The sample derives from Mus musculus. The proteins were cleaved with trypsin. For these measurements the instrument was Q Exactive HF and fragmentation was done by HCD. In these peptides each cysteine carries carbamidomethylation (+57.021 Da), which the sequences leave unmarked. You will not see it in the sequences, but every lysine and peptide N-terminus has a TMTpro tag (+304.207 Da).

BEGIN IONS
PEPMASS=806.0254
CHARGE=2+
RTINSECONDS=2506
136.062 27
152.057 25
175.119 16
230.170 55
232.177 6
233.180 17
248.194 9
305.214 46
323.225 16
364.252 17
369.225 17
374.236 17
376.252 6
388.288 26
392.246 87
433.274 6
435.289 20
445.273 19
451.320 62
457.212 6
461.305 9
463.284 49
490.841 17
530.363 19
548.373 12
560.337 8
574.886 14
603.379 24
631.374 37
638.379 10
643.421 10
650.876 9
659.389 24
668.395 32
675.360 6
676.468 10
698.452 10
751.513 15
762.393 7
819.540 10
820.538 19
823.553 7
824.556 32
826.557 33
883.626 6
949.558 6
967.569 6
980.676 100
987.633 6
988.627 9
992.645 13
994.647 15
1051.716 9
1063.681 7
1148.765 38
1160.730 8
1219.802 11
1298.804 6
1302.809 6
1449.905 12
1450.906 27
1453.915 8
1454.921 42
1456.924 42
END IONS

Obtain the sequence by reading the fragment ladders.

Precursor m/z 806.0254, charge 2+, neutral mass 1610.036 Da.

Start at 19.018 (water plus a proton) and follow the y series from the C-terminus:
y1 451.320: +432.302 = K(+304.21)
y2 883.626: +432.306 = K(+304.21)
y3 980.676: +97.050 = P
y4 1051.716: +71.040 = A
y5 1148.765: +97.049 = P
y6 1219.802: +71.037 = A
Delta (MH+ - last y): 391.24 = S with the terminal +304.21

b series, reading in from the N-terminus, initial value a proton (1.007):
b1 392.246: +391.239 = S with the terminal +304.21
b2 463.284: +71.038 = A
b3 560.337: +97.053 = P
b4 631.374: +71.037 = A
b6 1160.730: +529.356 = a gap that may be K(+304.21) + P (this step gives no order)
Beyond the last b ion, up to the whole peptide (MH+, less water): 432.30 = K(+304.21)

Answer: the peptide is SAPAPKK, with calculated mass 1610.034 Da.

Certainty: secure
Explained peaks: 305.21 is tag ion, 364.25 is a1, 392.25 is b1, 435.29 is a2, 445.27 is b2-H2O, 451.32 is y1, 463.28 is b2, 560.34 is b3, 574.89 is y5(2+), 603.38 is a4, 631.37 is b4, 698.45 is internal-PAPK, 883.63 is y2, 980.68 is y3, 1051.72 is y4, 1148.77 is y5, 1160.73 is b6, 1219.80 is y6